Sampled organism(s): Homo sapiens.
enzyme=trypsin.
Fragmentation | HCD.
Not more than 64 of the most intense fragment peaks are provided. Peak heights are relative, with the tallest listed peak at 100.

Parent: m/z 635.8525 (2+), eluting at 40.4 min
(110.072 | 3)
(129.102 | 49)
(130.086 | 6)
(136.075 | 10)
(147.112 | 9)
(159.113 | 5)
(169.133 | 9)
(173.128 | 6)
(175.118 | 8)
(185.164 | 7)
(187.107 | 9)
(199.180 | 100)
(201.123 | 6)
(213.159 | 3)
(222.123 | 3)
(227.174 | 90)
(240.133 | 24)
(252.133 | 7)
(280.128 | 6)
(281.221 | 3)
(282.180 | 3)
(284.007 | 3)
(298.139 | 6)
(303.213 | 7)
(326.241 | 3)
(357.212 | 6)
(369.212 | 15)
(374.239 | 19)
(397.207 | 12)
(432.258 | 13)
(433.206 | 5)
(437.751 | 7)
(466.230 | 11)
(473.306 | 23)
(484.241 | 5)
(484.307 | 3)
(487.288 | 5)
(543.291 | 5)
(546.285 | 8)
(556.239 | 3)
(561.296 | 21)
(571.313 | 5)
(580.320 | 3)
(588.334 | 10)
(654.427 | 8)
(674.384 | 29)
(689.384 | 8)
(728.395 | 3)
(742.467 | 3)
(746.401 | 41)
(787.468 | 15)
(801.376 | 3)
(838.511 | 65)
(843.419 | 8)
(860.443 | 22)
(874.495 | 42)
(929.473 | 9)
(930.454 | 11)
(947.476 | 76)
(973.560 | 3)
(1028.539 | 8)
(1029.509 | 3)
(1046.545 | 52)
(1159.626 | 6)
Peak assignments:
| m/z | ion |
|---|---|
| 147.112 | y1 |
| 303.213 | y2 |
| 432.258 | y3 |
| 561.296 | y4 |
| 674.384 | y5 |
| 787.468 | y6 |
| 874.495 | y7 |
| 437.751 | y7++ |
| 973.560 | y8 |
| 487.288 | y8++ |
| 298.139 | b3 |
| 397.207 | b4 |
| 484.241 | b5 |
| 129.102 | y1-H2O |
| 130.086 | y1-NH3 |
| 543.291 | y4-H2O |
| 280.128 | b3-H2O |
| 466.230 | b5-H2O |
| 369.212 | a4 |
Call: (-17.03)-QSVVSLLEERK (99%)
Chemical formula: C55H95N15O19
Theoretical neutral mass: 1269.6929 Da
Precursor error: -1.9 ppm
Explained intensity: 27%
Protein's organism: Homo sapiens